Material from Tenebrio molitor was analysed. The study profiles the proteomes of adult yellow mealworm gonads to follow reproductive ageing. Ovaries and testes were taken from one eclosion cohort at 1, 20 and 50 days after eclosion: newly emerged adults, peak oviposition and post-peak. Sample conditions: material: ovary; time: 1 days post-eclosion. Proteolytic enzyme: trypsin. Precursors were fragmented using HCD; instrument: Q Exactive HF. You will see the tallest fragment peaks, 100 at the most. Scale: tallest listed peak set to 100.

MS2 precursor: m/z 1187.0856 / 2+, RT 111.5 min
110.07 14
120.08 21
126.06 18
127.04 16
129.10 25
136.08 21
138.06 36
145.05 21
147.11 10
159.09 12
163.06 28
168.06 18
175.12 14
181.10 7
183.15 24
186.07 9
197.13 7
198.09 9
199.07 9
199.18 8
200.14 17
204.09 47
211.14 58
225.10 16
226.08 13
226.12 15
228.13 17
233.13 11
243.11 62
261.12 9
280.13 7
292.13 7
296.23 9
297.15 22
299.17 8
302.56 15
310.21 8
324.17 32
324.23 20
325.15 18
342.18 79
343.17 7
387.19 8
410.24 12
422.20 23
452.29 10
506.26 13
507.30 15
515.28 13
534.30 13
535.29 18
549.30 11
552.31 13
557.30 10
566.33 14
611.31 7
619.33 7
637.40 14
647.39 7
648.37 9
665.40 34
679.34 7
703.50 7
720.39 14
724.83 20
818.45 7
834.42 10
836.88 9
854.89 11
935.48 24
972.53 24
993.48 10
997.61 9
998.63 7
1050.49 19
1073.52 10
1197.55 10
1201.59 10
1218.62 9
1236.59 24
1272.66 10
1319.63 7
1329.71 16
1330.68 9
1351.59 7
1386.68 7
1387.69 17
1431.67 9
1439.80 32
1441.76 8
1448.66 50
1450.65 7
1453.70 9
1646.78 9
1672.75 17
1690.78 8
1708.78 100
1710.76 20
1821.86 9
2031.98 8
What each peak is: 147.11 y1; 506.26 y6; 720.39 y8; 834.42 y9; 935.48 y10; 1050.49 y11; 1236.59 y12; 1351.59 y13; 1448.66 y14; 724.83 y14(2+); 1708.78 y16; 854.89 y16(2+); 1821.86 y17; 2031.98 y19; 243.11 b2; 342.18 b3; 552.31 b5; 665.40 b6; 129.10 y1-H2O; 1690.78 y16-H2O; 225.10 b2-H2O; 226.08 b2-NH3; 324.17 b3-H2O; 325.15 b3-NH3; 422.20 b4-NH3; 534.30 b5-H2O; 535.29 b5-NH3; 647.39 b6-H2O; 648.37 b6-NH3; 637.40 a6; 183.15 internal PL-CO; 197.13 internal VP; 211.14 internal PL; 228.13 internal LGG; 233.13 internal PY-CO; 261.12 internal PY; 310.21 internal VPL; 324.23 internal PLI; 136.08 imm Y; 159.09 imm W
Proposed peptide: QNVPLIPYPDWDTNTLGGSGTK [99%]
PTMs: none; Chemical formula: C106H161N27O35; Monoisotopic mass: 2372.1648 Da; Mass error: -3.5 ppm; Bond coverage: 13 of 21; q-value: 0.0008; Organism: Tenebrio molitor; Precursor neutral mass: 2372.157 Da; Order taken from the database: Q1-N2, P4-L5, P7-Y8, T15-L16, G17-T21